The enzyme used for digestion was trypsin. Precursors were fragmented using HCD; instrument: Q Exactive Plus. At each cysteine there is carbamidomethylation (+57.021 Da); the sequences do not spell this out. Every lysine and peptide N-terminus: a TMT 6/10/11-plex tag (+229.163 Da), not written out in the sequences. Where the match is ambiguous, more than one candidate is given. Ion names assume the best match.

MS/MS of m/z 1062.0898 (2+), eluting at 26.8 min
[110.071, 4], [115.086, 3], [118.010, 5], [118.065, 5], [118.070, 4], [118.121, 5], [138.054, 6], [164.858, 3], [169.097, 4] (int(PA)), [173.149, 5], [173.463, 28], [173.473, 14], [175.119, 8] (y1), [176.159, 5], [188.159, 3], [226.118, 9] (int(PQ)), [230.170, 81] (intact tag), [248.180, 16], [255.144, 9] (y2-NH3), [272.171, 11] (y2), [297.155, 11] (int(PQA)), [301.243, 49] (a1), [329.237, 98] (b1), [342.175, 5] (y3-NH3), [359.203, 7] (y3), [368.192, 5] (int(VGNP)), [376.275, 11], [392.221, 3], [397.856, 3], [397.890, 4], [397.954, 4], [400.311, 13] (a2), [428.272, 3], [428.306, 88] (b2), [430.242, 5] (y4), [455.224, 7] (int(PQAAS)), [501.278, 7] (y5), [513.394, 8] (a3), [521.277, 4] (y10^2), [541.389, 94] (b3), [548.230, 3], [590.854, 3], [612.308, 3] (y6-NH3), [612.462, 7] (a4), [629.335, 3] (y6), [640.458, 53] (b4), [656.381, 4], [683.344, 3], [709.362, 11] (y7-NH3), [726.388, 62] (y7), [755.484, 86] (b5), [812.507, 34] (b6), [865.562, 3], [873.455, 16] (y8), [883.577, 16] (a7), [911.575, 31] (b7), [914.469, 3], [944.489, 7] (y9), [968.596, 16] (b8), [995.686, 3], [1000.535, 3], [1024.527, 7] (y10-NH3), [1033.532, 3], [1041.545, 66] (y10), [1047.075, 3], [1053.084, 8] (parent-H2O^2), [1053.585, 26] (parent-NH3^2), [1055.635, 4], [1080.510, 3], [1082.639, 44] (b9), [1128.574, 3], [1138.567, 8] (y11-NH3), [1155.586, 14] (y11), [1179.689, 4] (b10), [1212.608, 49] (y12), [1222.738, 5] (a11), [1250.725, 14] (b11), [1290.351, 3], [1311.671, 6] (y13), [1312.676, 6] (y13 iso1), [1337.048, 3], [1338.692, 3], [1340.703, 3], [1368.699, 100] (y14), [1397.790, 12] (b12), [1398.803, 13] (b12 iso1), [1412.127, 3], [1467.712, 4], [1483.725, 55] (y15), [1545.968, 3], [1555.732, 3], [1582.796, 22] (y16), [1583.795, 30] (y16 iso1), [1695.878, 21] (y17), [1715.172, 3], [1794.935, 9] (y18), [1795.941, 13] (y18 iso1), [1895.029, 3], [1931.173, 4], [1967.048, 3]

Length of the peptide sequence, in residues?
The peptide has 19 residues.

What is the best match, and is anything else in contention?
1. VVLVN(deam)GVGNPAFPQAASPR (prob. 99%)

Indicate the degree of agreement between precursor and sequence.
m/z calculated: 1062.0942. Resulting error: -4.1 ppm.